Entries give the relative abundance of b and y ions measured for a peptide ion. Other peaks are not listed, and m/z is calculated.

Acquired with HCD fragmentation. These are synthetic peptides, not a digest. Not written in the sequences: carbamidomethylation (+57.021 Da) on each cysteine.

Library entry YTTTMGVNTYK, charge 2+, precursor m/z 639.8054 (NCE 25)
147.11 6 y1
265.12 54 b2
310.18 5 y2
366.17 2 b3
406.70 3 y7 2+
411.22 5 y3
457.23 4 y8 2+
467.21 4 b4
507.75 8 y9 2+
525.27 14 y4
558.27 2 y10 2+
598.25 3 b5
624.34 8 y5
681.36 77 y6
812.40 52 y7
913.44 45 y8
1014.49 100 y9
1115.54 17 y10

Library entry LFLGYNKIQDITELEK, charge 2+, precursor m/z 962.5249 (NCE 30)
147.11 31 y1
261.16 62 b2
276.16 31 y2
374.24 8 b3
389.24 31 y3
518.28 15 y4
619.33 31 y5
732.41 31 y6
775.91 62 y13 2+
832.45 100 y14 2+
847.44 23 y7
905.98 38 y15 2+
949.55 31 b8
975.50 38 y8
1077.61 15 b9
1088.58 54 y9
1192.64 23 b10
1216.68 15 y10
1305.72 15 b11
1330.72 38 y11
1493.78 15 y12
1550.81 23 y13

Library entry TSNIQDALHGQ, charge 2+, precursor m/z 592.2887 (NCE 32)
147.08 26 y1
189.09 31 b2
204.10 12 y2
303.13 52 b3
341.16 100 y3
416.21 17 b4
525.28 28 y5
640.30 68 y6
768.36 76 y7
881.45 43 y8
995.49 25 y9

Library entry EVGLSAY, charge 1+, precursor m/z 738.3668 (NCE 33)
182.08 54 y1
229.12 30 b2
253.12 25 y2
286.14 100 b3
340.15 16 y3
399.22 11 b4
453.23 3 y4
486.26 7 b5
510.26 3 y5
557.29 6 b6

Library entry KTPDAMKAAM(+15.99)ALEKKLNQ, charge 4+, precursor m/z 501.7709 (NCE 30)
147.08 63 y1
230.15 23 b2
258.14 3 b7 3+
261.12 6 y2
315.70 4 y5 2+
354.51 5 b10 3+
374.20 3 y3
380.22 3 y6 2+
442.23 10 b4
454.26 9 y12 3+
457.74 9 b9 2+
497.94 4 y13 3+
513.27 8 b5
521.62 22 y14 3+
531.26 4 b10 2+
544.29 4 b15 3+
545.80 4 y9 2+
559.96 5 y15 3+
566.78 13 b11 2+
581.32 15 y10 2+
592.31 100 y16 3+
616.84 35 y11 2+
620.00 10 b17 3+
625.99 52 y17 3+
644.31 5 b6
680.88 27 y12 2+
746.40 5 y13 2+
759.44 22 y6
781.92 9 y14 2+
815.94 5 b15 2+
839.44 10 y15 2+
872.52 4 y7
943.56 3 y8

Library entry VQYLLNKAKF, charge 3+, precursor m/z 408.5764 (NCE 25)
166.09 16 y1
228.13 35 b2
294.18 10 y2
304.18 3 y5 2+
360.72 12 y6 2+
365.22 8 y3
391.20 8 b3
417.27 18 y7 2+
493.31 9 y4
498.80 100 y8 2+
504.28 4 b4
562.83 40 y9 2+
607.36 26 y5
720.44 44 y6
833.52 14 y7
996.59 1 y8

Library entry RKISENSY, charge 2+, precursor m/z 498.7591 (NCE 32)
182.08 100 y1
269.11 76 y2
285.20 13 b2
364.71 15 b6 2+
398.29 24 b3
408.22 44 b7 2+
485.32 21 b4
614.36 77 b5
728.40 96 b6
815.44 36 b7

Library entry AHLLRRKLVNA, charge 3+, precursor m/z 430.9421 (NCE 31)
204.10 12 y2
209.10 64 b2
322.19 7 b3
374.24 3 b6 2+
438.29 9 b7 2+
485.32 12 y8 2+
494.83 14 b8 2+
541.86 100 y9 2+
544.36 33 b9 2+
601.39 78 b10 2+
610.39 38 y10 2+

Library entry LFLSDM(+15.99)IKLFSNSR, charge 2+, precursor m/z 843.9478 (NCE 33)
175.12 22 y1
261.16 100 b2
374.24 12 b3
376.19 10 y3
463.23 33 y4
556.30 10 y9 2+
576.30 2 b5
610.29 57 y5
613.81 10 y10 2+
657.33 24 y11 2+
713.87 31 y12 2+
723.38 82 y6
787.41 12 y13 2+
836.42 12 b7
851.47 65 y7
964.56 27 y8
1111.59 4 y9
1226.62 4 y10
1313.65 16 y11

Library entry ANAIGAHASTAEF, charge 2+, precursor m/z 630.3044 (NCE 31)
166.09 100 y1
186.09 84 b2
257.12 93 b3
295.13 10 y2
366.17 4 y3
370.21 7 b4
427.23 3 b5
447.73 4 b10 2+
467.21 2 y4
483.24 2 b11 2+
498.27 2 b6
547.76 2 b12 2+
635.33 13 b7
706.36 19 b8
762.34 8 y7
793.40 14 b9
890.40 40 y9
894.44 17 b10
965.48 33 b11
1003.48 18 y10
1074.52 16 y11
1094.52 44 b12

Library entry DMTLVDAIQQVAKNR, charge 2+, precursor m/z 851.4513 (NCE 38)
175.12 12 y1
247.07 56 b2
289.16 11 y2
348.12 76 b3
417.26 12 y3
461.21 12 b4
478.79 1 y8 2+
488.29 29 y4
560.27 5 b5
571.82 5 y10 2+
587.36 18 y5
621.35 5 y11 2+
675.30 2 b6
677.89 2 y12 2+
715.42 23 y6
746.34 4 b7
843.48 53 y7
956.56 33 y8
1027.60 55 y9
1142.63 100 y10
1241.70 54 y11
1354.78 14 y12
1455.83 6 y13

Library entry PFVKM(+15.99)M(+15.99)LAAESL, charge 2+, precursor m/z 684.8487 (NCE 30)
132.10 28 y1
219.13 100 y2
245.13 59 b2
344.20 28 b3
348.18 14 y3
419.21 13 y4
440.23 19 b7 2+
475.75 35 b8 2+
511.26 35 b9 2+
575.79 57 b10 2+
619.30 35 b11 2+
879.45 21 b7
950.48 36 b8
1021.52 24 b9
1150.56 21 b10

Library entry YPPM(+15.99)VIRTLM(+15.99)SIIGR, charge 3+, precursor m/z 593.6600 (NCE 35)
175.12 6 y1
232.14 2 y2
261.12 23 b2
345.22 4 y3
531.81 4 y9 2+
545.34 6 y5
588.35 10 y10 2+
637.88 17 y11 2+
692.38 2 y6
711.40 12 y12 2+
759.93 100 y13 2+
808.45 6 y14 2+

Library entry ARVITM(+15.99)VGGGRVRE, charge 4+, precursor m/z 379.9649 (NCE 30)
148.06 3 y1
228.15 14 b2
271.18 6 b5 2+
304.16 2 y2
308.68 1 y5 2+
327.21 26 b3
337.19 8 y6 2+
344.69 3 b6 2+
359.85 1 y10 3+
365.70 100 y7 2+
403.23 5 y3
415.24 85 y8 2+
440.30 30 b4
488.75 20 y9 2+
539.28 7 y10 2+
541.35 18 b5
688.38 8 b6
730.40 1 y7